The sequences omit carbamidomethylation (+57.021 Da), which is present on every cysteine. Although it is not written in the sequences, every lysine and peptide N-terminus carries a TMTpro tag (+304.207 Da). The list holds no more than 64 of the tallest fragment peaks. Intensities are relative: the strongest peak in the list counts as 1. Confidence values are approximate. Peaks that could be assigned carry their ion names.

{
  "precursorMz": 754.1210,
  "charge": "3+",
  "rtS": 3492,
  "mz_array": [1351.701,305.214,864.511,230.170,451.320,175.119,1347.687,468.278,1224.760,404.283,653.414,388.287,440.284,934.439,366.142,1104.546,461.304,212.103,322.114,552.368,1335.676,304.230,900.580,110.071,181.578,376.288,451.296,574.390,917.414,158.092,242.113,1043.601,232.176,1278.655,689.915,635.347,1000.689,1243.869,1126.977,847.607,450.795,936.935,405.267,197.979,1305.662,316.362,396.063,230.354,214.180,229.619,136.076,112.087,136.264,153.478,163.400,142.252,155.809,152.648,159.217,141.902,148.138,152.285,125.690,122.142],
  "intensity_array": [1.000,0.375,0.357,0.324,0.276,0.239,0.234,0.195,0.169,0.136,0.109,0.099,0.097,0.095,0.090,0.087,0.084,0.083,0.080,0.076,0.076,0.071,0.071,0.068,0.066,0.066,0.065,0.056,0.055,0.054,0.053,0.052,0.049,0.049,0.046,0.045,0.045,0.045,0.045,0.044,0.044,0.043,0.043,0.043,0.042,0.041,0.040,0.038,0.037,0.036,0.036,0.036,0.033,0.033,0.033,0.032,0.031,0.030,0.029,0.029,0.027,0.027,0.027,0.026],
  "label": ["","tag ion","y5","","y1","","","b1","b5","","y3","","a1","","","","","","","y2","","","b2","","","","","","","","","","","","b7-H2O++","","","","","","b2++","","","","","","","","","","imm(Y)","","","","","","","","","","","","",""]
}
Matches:
- YKPLNTAPNTTK, near certain, 99%
PTMs: only the fixed ones; Molecular formula: C84[13C]21H173N19[15N]6O28; Cleavages seen: 7 of 11; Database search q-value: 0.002; Order not fixed by the main ion series: P3-N5, T6-A7, P8-N9

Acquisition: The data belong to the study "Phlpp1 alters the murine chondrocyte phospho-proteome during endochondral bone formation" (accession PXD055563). Organism: Mus musculus. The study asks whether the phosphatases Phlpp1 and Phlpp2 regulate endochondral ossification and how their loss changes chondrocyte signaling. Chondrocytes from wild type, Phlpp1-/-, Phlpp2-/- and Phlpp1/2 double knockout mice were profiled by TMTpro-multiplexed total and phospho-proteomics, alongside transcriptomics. Recorded for this sample: material: chondrocytes; extract: total protein (unenriched); fraction: 08. The sample was digested using trypsin. The instrument in this experiment was Orbitrap Fusion Lumos.